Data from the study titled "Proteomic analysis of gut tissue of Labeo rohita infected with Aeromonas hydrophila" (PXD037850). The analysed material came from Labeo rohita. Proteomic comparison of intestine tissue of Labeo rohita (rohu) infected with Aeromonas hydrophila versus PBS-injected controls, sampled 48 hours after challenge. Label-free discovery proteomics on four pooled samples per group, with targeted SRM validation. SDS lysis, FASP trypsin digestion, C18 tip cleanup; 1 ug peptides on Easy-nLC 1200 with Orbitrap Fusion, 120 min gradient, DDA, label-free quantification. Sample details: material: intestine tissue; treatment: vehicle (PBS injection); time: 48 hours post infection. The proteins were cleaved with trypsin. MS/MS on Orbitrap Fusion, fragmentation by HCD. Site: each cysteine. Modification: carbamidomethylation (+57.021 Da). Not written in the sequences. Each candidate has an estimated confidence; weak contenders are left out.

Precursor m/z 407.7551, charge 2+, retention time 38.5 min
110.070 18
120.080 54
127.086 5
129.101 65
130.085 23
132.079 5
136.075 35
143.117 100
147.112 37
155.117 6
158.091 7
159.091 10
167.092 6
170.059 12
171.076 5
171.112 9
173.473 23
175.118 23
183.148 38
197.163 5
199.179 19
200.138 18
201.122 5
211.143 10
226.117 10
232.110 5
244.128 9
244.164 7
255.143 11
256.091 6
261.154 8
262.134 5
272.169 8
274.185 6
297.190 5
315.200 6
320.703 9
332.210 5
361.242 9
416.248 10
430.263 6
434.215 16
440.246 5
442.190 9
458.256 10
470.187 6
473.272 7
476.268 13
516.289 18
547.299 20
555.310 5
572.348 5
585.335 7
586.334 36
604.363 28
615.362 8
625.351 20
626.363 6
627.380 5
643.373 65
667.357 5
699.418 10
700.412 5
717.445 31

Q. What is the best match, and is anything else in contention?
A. PLKDTIK
Conf.: secure, 99%

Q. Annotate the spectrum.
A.
147.11 y1 +K
361.24 y3 +TI
476.27 y4 +D
604.36 y5 +K
717.45 y6 +L
211.14 b2 +PL
555.31 b5 +KDT
129.10 y1-H2O
130.09 y1-NH3
458.26 y4-H2O
183.15 a2

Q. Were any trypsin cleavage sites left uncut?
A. 1, namely after K3.

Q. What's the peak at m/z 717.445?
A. The ion at m/z 717.445 is y6, corresponding to the last 6 residues (LKDTIK), charge 1+.

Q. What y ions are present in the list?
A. y1, y3, y4, y5 and y6.

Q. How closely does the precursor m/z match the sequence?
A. Calculation gives m/z 407.7553, hence an error of -0.4 ppm.